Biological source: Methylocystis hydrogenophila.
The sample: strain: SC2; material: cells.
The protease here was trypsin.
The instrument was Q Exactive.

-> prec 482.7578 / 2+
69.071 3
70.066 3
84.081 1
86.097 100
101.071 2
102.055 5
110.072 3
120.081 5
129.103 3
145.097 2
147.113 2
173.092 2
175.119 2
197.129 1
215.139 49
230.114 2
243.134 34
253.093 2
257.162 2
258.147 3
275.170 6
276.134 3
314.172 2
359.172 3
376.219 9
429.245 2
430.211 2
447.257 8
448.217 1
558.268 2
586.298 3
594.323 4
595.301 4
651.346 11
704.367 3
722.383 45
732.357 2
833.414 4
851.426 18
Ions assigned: 86.10 Imm-L/I, 215.14 a(2), 722.38 y(7), 243.13 b(2), 851.43 y(8), 651.35 y(6), 376.22 y(3), 447.26 y(4), 275.17 y(2), 102.06 Imm-E, 120.08 Imm-F, 833.41 y(8)-H2O, 594.32 y(5), 704.37 y(7)-H2O, 276.13 internal AGF, 258.15 y(2)-NH3, 129.10 y(1)-H2O, 147.11 y(1), 173.09 internal AT, 429.25 y(4)-H2O, 230.11 internal TQ, 257.16 y(2)-H2O, 314.17 b(3), 101.07 Imm-Q, 145.10 internal AT-CO, 84.08 Imm-K-NH3, 448.22 internal FATQ
Top candidate: IEAGFATQK
P(correct): 0.99
Other contenders: none found
Elemental formula: C43H69N11O14
Error: -1.6 ppm
Bond coverage: 8 of 8
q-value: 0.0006
Observed mass: 963.501 Da